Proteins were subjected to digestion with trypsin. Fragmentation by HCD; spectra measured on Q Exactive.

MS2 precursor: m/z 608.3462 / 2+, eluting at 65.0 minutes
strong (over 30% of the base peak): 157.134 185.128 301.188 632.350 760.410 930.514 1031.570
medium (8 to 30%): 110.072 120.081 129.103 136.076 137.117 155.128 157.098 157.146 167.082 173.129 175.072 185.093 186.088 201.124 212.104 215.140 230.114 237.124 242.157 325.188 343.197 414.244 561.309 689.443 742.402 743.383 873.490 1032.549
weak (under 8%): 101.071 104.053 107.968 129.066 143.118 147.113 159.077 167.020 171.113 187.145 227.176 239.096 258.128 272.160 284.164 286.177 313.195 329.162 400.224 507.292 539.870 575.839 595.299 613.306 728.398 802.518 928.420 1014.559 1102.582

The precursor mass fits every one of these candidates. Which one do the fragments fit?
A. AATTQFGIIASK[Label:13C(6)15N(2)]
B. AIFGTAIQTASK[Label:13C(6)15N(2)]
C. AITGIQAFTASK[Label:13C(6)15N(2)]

C
Matches among the b and y ions: 3 for A, 7 for B and 13 for C.

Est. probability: 0.99
Assignments: 155.128 y1, 242.157 y2, 313.195 y3, 414.244 y4, 561.309 y5, 632.350 y6, 760.410 y7, 873.490 y8, 930.514 y9, 1031.570 y10, 185.128 b2, 286.177 b3, 343.197 b4, 137.117 y1-H2O, 742.402 y7-H2O, 743.383 y7-NH3, 325.188 b4-H2O, 157.134 a2, 143.118 int. GI-CO, 159.077 int. TG, 171.113 int. GI, 187.145 int. IT-CO, 215.140 int. IT, 272.160 int. ITG, 101.071 immonium Q, 120.081 immonium F